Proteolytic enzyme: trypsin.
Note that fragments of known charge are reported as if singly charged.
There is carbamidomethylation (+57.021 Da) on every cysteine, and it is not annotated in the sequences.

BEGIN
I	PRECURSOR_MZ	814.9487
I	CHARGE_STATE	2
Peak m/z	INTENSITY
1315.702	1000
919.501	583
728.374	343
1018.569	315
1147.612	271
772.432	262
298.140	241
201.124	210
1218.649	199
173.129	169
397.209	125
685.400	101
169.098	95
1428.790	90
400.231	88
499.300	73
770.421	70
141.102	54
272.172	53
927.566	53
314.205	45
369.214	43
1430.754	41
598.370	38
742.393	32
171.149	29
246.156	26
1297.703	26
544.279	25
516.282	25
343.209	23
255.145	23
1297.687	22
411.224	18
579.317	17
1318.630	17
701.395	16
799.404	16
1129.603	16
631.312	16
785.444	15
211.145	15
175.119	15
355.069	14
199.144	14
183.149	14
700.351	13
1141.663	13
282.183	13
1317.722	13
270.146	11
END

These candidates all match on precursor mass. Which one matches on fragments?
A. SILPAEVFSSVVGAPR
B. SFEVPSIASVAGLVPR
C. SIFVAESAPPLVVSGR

A. b and y ions that find a matching peak: 16 for A, 2 for B and 3 for C.

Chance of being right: 0.90
Fragment annotation: 141.10 is int(PA-CO); 169.10 is int(PA); 171.15 is int(VV-CO); 173.13 is a2; 175.12 is y1; 183.15 is int(LP-CO); 199.14 is int(VV); 201.12 is b2; 211.15 is int(LP); 255.15 is y2-NH3; 272.17 is y2; 282.18 is int(LPA); 298.14 is int(PAE); 314.21 is b3; 343.21 is y3; 397.21 is int(PAEV); 400.23 is y4; 411.22 is int(LPAE); 499.30 is y5; 544.28 is int(PAEVF); 598.37 is y6; 631.31 is int(PAEVFS); 685.40 is y7; 772.43 is y8; 919.50 is y9; 1018.57 is y10; 1129.60 is y11-H2O; 1147.61 is y11; 1218.65 is y12; 1297.69 is y13-H2O; 1315.70 is y13; 1428.79 is y14